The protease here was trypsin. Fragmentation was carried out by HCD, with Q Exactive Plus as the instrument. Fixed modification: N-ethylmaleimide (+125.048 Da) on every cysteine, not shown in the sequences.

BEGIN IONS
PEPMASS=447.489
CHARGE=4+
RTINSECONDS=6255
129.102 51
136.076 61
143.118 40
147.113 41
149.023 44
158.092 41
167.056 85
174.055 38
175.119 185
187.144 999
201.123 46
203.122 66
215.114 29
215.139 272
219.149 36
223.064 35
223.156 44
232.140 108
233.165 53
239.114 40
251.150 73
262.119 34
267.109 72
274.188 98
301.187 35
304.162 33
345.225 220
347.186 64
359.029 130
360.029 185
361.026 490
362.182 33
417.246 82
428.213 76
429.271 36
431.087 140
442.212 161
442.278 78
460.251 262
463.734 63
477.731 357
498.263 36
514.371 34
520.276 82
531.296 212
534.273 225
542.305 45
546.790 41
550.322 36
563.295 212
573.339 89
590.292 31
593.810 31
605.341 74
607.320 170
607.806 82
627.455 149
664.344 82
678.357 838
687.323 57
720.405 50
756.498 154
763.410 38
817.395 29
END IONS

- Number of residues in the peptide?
  15 residues.

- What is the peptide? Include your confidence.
  HLTEHQHAIFIDLGR
Confidence: 0.99
Could also be: none

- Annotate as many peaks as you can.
  477.731 (b8^2+) | 460.251 (y4) | 534.273 (b9^2+) | 345.225 (y3) | 175.119 (y1) | 442.212 (b7^2+) | 232.140 (y2) | 573.339 (y5) | 664.344 (b11^2+) | 417.246 (y7^2+) | 607.806 (b10^2+) | 251.150 (b2) | 720.405 (y6) | 223.156 (a2) | 158.092 (y1-NH3) | 215.114 (y2-NH3)